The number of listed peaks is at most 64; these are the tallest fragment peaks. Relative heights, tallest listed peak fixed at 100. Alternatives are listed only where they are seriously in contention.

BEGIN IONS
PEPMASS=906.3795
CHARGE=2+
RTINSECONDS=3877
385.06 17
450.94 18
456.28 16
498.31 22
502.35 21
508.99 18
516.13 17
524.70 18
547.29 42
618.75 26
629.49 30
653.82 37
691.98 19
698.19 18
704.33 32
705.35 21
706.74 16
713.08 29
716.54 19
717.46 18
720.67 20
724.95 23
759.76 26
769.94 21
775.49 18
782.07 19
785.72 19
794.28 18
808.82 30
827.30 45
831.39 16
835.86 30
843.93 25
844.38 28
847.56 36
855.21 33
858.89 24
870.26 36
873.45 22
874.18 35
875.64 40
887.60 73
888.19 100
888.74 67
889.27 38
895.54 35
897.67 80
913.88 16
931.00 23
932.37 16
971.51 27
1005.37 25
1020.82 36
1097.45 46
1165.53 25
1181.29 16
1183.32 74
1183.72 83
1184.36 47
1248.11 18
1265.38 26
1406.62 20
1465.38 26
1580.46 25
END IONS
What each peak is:
y5: 547.29
y11: 1183.72
b5: 516.13
b6: 629.49
b7: 716.54
b12: 1265.38
y11-H2O: 1165.53
b5-H2O: 498.31
prec-H2O^2+: 897.67
Peptide candidates:
- DAEEAISEM(+15.99)DGTSLDGR, very likely
Formula: C70H114N20O34S | Theoretical neutral mass: 1810.7527 Da | Matched intensity: 18% | Bond coverage: 4 of 16 | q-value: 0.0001 | Species: Prymnesium parvum | Stretches of unproven order: D1-A5, E8-T12, S13-R17

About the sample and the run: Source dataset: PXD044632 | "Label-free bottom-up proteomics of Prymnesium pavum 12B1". The sample is from Prymnesium parvum. The sample: strain: 12B1; material: lyophilized cell pellet; extract: tryptic peptides (urea/SDS lysate). Proteolytic enzyme: trypsin. These are CID spectra acquired on Orbitrap Fusion. The fragment scans are low resolution (about ±0.5 m/z).